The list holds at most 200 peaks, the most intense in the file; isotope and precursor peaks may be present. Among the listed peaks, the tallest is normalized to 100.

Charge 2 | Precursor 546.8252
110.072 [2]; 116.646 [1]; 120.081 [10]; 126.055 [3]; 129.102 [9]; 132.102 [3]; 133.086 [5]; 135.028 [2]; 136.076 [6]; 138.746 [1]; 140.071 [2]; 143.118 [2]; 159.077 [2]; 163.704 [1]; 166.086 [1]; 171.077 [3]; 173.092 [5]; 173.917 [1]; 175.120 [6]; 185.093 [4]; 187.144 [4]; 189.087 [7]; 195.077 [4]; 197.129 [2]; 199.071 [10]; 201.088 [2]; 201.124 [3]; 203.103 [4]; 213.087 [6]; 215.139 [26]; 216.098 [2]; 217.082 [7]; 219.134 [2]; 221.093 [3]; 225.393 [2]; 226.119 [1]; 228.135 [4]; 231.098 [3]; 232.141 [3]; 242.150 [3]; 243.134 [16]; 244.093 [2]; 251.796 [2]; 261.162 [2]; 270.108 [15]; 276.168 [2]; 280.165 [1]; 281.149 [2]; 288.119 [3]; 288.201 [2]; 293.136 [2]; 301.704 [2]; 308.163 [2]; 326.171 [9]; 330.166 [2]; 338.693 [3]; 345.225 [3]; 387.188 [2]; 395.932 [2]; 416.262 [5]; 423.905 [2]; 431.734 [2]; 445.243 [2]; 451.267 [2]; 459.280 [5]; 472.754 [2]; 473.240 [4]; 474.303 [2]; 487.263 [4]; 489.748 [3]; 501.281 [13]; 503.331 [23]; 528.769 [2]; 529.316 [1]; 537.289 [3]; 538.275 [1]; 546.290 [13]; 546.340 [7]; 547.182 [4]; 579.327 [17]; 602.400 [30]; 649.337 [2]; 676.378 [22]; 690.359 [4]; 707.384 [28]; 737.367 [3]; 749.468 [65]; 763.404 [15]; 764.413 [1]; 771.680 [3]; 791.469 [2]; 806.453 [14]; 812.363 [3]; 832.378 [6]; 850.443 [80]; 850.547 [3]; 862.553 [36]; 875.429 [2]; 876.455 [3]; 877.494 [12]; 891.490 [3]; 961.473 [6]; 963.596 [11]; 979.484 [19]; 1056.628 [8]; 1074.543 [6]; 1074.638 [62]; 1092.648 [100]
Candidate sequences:
#1 ETIFVKVTR: 0.99
Error: +1.8 ppm | Explained intensity: 34% | Cleavages seen: 7 of 8 | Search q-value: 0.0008 | Protein match: E3 ubiquitin-protein ligase NEURL1 (NEURL1, O76050) | Taxon: Homo sapiens | Order not shown by the fragments: K6-V7
What each peak is: immonium F (120.081); y1 (175.120); a2 (203.103); b2-H2O (213.087); b2 (231.098); y2 (276.168); y5(2+) (301.704); b3-H2O (326.171); b4-H2O (473.240); y4 (503.331); y5 (602.400); y6 (749.468); y7 (862.553); y8 (963.596); parent (1092.648)
Another precursor seems to contribute: IESSPQYRL, charge 2, m/z 546.79; its peaks: y1 (132.102); b2 (243.134); y2 (288.201); b3 (330.166); y3 (451.267); y4 (579.327); y5 (676.378); y7 (850.443); b8 (961.473); y8 (979.484)

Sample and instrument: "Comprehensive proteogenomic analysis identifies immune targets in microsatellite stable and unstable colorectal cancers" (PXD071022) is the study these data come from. The sample material stems from Homo sapiens. Experimental condition: material: primary tumor tissue (colon); clinical group: colorectal adenocarcinoma; extract: HLA class I peptides (W6/32 immunoprecipitation). The spectra come from peptides that were not subjected to protease digestion. Tandem mass spectra were obtained on Orbitrap Ascend.